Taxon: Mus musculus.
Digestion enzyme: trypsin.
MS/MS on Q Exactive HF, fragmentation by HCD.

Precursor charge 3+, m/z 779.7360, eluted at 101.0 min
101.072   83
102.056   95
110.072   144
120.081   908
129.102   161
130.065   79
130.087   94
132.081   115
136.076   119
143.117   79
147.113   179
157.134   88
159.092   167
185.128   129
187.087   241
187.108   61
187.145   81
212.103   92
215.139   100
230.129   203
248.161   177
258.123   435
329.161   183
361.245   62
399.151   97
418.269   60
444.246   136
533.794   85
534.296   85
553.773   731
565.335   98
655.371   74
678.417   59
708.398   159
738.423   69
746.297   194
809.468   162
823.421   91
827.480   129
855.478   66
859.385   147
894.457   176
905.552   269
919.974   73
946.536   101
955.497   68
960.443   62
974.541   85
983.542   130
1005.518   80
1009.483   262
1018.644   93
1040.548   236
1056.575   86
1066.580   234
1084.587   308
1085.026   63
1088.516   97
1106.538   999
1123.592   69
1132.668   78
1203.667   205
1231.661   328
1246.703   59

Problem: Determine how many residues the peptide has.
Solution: 21 residues in total.

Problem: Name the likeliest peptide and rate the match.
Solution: AWAVARLSQTFPN[+0.9840]ADFAEITK
Probability: 0.99

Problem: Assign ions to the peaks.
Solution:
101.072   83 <Q immonium>
102.056   95 <E immonium>
110.072   144 <?>
120.081   908 <F immonium>
129.102   161 <y1-H2O>
130.065   79 <?>
130.087   94 <y1-NH3>
132.081   115 <?>
136.076   119 <?>
143.117   79 <?>
147.113   179 <y1>
157.134   88 <?>
159.092   167 <W immonium>
185.128   129 <?>
187.087   241 <?>
187.108   61 <?>
187.145   81 <int. IT-CO>
212.103   92 <?>
215.139   100 <int. IT>
230.129   203 <a2>
248.161   177 <y2>
258.123   435 <b2>
329.161   183 <b3>
361.245   62 <y3>
399.151   97 <int. PN[+0.9840]AD>
418.269   60 <?>
444.246   136 <?>
533.794   85 <b10-H2O^2+>
534.296   85 <b10-H2O^2+ isotope>
553.773   731 <y10^2+>
565.335   98 <?>
655.371   74 <b6>
678.417   59 <?>
708.398   159 <y6>
738.423   69 <?>
746.297   194 <?>
809.468   162 <?>
823.421   91 <y7>
827.480   129 <?>
855.478   66 <b8>
859.385   147 <?>
894.457   176 <y8>
905.552   269 <?>
919.974   73 <y16^2+>
946.536   101 <?>
955.497   68 <y17^2+>
960.443   62 <?>
974.541   85 <?>
983.542   130 <b9>
1005.518   80 <?>
1009.483   262 <y9>
1018.644   93 <?>
1040.548   236 <y19^2+>
1056.575   86 <?>
1066.580   234 <b10-H2O>
1084.587   308 <b10>
1085.026   63 <?>
1088.516   97 <?>
1106.538   999 <y10>
1123.592   69 <?>
1132.668   78 <?>
1203.667   205 <a11>
1231.661   328 <b11>
1246.703   59 <?>

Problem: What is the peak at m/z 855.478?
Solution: At m/z 855.478: b8, corresponding to the first 8 residues (AWAVARLS), charge 1+.

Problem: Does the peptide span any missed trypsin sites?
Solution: Yes, 1; the enzyme did not cut after R6.

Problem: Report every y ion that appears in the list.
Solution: y1, y2, y3, y6, y7, y8, y9, y10, y16, y17 and y19.